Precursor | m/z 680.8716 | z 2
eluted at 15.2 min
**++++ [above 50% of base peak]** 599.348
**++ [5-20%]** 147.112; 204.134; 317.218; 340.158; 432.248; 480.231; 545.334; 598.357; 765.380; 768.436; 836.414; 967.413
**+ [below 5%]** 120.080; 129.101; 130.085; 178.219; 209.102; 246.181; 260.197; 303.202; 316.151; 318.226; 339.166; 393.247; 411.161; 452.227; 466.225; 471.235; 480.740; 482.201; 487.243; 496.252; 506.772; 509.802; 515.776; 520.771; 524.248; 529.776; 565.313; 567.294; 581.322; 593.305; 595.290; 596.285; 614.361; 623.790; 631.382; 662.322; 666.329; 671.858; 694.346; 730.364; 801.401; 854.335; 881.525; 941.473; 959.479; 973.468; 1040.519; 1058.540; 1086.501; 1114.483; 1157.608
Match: AGVDHIHAGTVVGK, 99%
Precursor error: +2.0 ppm; Intensity explained: 25%; Bonds covered: 9 of 13; Measured neutral mass: 1359.729 Da; Termini: one end was not made by the enzyme
Annotated peaks:
ion	m/z
y(1)	147.11
y(2)	204.13
b(10)^2+	480.23
y(8)	768.44
y(1)-H2O	129.10
b(10)-H2O^2+	471.24
y(3)	303.20
y(1)-NH3	130.09
a(6)	565.31
b(6)	593.31
y(7)-NH3	614.36
b(11)	1058.54
b(12)	1157.61
b(7)	730.36
b(8)	801.40
y(9)	881.53
b(11)-H2O	1040.52
y(7)	631.38
b(10)-H2O	941.47
precursor-H2O^2+	671.86
b(10)	959.48
y(10)^2+	509.80
b(11)^2+	529.78
b(11)-H2O^2+	520.77

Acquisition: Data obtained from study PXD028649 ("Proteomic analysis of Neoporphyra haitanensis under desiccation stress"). Biological source: Pyropia haitanensis. Conditions of this sample: material: thalli; treatment: hydrated (control). Digestion of the proteins employed trypsin. MS/MS on Orbitrap Fusion Lumos, fragmentation by HCD.